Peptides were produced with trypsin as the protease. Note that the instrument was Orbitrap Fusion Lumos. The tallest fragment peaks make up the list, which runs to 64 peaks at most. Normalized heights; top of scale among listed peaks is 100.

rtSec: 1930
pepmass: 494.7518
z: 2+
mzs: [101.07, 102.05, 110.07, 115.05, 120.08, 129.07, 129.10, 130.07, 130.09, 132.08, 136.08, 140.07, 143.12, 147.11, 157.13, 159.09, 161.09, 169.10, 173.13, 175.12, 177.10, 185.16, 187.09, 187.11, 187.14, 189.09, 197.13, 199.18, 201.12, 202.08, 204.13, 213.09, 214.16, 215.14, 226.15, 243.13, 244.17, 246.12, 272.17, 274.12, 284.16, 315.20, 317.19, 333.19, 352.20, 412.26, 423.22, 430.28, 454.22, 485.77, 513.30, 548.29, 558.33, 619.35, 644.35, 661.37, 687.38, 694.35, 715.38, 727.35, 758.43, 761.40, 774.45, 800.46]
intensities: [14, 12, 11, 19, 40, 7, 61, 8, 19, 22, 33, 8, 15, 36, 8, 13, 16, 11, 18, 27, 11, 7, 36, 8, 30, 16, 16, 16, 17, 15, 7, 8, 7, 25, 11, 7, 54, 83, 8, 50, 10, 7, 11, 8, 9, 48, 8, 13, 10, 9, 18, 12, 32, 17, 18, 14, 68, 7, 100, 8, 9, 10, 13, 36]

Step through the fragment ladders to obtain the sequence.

Taking the precursor at m/z 494.7518 with its charge of 2+, we get a neutral mass of 987.489 Da.

The y ions, taken from the C-terminus, build up from water plus a proton (19.018):
y1 147.11: +128.09 = K
y2 244.17: +97.06 = P
y3 315.20: +71.03 = A
y4 412.26: +97.06 = P
y5 513.30: +101.04 = T
y6 644.35: +131.05 = M
y7 715.38: +71.03 = A
Subtracting the last y ion from MH+: 273.12 = a gap (could be S + W, in either order)

These steps get as far as [273.12 Da]AMTPAPK, leaving the gaps open.

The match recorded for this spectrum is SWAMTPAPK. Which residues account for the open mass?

273.12 = SW (calculated 273.111)
Its calculated mass is 987.485 Da, and the precursor gives 987.489.

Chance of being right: 99%
Peak identities:
| m/z | ion |
|---|---|
| 147.11 | y_1 |
| 244.17 | y_2 |
| 315.20 | y_3 |
| 412.26 | y_4 |
| 513.30 | y_5 |
| 644.35 | y_6 |
| 715.38 | y_7 |
| 274.12 | b_2 |
| 129.10 | y_1-H2O |
| 130.09 | y_1-NH3 |
| 226.15 | y_2-H2O |
| 246.12 | a_2 |
| 159.09 | W immonium |